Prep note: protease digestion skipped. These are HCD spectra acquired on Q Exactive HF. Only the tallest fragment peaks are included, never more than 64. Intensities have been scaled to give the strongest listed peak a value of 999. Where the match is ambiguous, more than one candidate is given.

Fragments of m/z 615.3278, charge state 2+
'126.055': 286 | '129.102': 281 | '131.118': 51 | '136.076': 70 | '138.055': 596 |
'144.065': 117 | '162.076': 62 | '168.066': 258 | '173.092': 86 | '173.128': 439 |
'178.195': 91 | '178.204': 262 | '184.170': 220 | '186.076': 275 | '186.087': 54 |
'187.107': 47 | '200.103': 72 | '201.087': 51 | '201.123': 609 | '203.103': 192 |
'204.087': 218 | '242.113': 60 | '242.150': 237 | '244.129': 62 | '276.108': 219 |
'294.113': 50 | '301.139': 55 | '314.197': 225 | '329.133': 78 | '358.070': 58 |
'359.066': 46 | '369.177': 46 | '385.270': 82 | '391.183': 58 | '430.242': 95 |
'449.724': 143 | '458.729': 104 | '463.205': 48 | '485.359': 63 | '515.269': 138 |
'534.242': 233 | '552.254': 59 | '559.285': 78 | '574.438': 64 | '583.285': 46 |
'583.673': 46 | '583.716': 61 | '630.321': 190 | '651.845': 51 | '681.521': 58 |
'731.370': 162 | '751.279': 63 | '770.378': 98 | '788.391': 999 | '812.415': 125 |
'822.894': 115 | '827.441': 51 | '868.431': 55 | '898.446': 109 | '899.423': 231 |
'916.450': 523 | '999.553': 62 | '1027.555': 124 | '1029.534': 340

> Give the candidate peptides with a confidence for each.
TVIQGTAERAPS
Estimated confidence: confident, 99%

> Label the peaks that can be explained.
203.103: y2 +PS
430.242: y4 +RA
559.285: y5 +E
630.321: y6 +A
731.370: y7 +T
788.391: y8 +G
916.450: y9 +Q
458.729: y9^2
1029.534: y10 +I
515.269: y10^2
201.123: b2 +TV
1027.555: b10
770.378: y8-H2O
898.446: y9-H2O
899.423: y9-NH3
449.724: y9-H2O^2
173.128: a2
173.092: internal TA
186.087: internal QG
201.087: internal AE
242.150: internal IQ

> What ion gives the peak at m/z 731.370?
The ion at m/z 731.370 is y7, corresponding to the last 7 residues (TAERAPS), charge 1+.